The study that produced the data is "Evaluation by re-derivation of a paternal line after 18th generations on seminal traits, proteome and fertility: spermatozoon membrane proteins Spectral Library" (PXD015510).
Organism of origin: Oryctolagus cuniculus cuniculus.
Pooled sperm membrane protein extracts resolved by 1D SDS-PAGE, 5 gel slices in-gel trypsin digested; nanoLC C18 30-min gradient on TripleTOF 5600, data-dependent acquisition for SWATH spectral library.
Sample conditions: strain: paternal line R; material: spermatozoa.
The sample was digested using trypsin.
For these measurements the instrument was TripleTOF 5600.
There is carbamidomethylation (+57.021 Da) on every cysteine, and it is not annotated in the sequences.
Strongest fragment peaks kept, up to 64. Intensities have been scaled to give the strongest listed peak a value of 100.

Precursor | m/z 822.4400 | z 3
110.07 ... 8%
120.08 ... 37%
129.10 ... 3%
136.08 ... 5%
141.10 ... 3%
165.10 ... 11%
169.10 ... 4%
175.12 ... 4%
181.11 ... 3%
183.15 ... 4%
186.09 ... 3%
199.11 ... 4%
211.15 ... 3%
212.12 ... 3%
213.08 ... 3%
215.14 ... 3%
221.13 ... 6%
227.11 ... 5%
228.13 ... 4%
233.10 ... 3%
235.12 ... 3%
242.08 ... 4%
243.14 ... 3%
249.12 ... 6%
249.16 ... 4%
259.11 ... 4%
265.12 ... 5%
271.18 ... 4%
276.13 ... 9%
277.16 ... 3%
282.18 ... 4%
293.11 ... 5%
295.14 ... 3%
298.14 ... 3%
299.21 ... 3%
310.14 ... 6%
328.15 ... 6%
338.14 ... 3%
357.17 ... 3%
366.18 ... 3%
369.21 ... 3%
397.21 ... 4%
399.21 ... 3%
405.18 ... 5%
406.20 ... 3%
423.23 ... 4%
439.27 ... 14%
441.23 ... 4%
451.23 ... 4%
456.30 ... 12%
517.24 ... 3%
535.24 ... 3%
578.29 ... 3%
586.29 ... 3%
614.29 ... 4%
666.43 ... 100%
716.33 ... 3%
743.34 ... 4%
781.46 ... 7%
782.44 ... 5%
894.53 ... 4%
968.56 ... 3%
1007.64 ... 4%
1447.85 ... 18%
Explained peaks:
666.43: y6+
120.08: F immonium
1447.85: y13+
439.27: y4-NH3+
456.30: y4+
276.13: b2+
110.07: H immonium
781.46: y7+
328.15: int. PET
310.14: int. PET-H2O
293.11: int. EY
265.12: int. EY-CO
136.08: Y immonium
405.18: b3+
282.18: int. LPA
894.53: y8+
441.23: int. PETI
259.11: b2-NH3+
175.12: y1+
183.15: int. PL-CO
1007.64: y9+
451.23: int. IEAH
271.18: y2-NH3+
169.10: int. PA
406.20: int. EYI
211.15: int. PL
535.24: int. EYIE
215.14: int. TI
243.14: int. IE
235.12: int. HP
141.10: int. PA-CO
Leading candidate: FQEYIEAHPETIILDPLPAIR (very likely)
Modified residues: none
Chemical formula: C115H177N27O33
Monoisotopic mass: 2464.3002 Da
Precursor error: -0.8 ppm
Cleavages seen: 9 of 20
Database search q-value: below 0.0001